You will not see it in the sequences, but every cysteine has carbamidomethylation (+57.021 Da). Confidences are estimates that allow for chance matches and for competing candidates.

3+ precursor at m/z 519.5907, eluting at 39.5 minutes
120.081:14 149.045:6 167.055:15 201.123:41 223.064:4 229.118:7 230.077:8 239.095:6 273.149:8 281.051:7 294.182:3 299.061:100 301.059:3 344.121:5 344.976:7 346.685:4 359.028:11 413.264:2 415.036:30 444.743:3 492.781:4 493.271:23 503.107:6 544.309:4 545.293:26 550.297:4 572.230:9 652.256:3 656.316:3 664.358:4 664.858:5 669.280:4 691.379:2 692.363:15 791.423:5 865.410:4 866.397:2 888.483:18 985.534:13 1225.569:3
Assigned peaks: y5 (545.293), y5++ (273.149), y6 (692.363), y6++ (346.685), y7 (791.423), y8 (888.483), y8++ (444.743), y9 (985.534), y9++ (493.271), y10++ (550.297), b2 (229.118), b5 (572.230), b6 (669.280), b8 (865.410), y12-NH3++ (656.316), b6-NH3 (652.256), a2 (201.123), int(ND) (230.077), int(PPV) (294.182), int(NDN) (344.121), F immonium (120.081)
Plausible peptides:
* DINDNPPVFPATQ(deam)K (0.99)
Calculated monoisotopic mass: 1555.7518 Da; Precursor mass error: -1.0 ppm; Matched intensity: 49%; Measured neutral mass: 1555.750 Da

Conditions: The origin of the sample is Homo sapiens. Digestion enzyme: trypsin. Which fragmentation method? HCD.